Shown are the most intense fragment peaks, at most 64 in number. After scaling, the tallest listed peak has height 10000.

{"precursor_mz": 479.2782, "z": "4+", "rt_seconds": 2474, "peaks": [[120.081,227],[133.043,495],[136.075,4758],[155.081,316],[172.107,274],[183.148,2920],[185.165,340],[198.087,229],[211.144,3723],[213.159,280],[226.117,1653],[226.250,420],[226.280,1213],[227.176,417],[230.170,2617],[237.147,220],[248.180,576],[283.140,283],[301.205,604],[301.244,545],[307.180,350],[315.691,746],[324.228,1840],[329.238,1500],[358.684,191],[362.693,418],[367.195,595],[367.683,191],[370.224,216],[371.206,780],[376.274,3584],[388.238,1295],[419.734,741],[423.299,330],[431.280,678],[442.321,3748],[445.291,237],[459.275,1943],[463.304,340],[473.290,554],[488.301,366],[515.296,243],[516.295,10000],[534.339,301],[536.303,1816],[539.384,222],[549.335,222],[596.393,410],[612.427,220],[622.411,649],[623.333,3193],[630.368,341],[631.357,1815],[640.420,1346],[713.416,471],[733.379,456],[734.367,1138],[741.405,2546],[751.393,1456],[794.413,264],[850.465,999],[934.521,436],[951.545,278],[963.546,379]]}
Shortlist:
  (tmt)-ASAGPQPLLVQSC(cam)K(tmt) (prob. 0.99)
Formula: C78[13C]8H146N20[15N]2O24S; Calculated monoisotopic mass: 1913.0810 Da; Precursor error: +1.4 ppm; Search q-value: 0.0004; Organism: Homo sapiens
What each peak is:
y1 376.274
y2 536.303
y3 623.333
y4 751.393
y5 850.465
y6 963.546
b1 301.205
b2 388.238
b3 459.275
b4 516.295
b6 741.405
b8 951.545
y4-H2O 733.379
y4-NH3 734.367
y4-H2O++ 367.195
y4-NH3++ 367.683
b2-H2O 370.224
b8-NH3 934.521
a3 431.280
a4 488.301
a6 713.416
GP internal 155.081
PL-CO internal 183.148
LV-CO internal 185.165
PL internal 211.144
LV internal 213.159
PQ internal 226.117
LL internal 227.176
GPQ internal 283.140
PLL internal 324.228
PQPLL internal 549.335
immonium C(cam) 133.043
intact tag 230.170

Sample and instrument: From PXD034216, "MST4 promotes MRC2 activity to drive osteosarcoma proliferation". This sample is of Homo sapiens origin. Experimental condition: strain: SaOS-2; material: osteosarcoma cells; tmt mix: MST4 overexpression and empty vector control, three replicates each. The proteins underwent trypsin digestion. Run on Orbitrap Fusion, fragmented with HCD.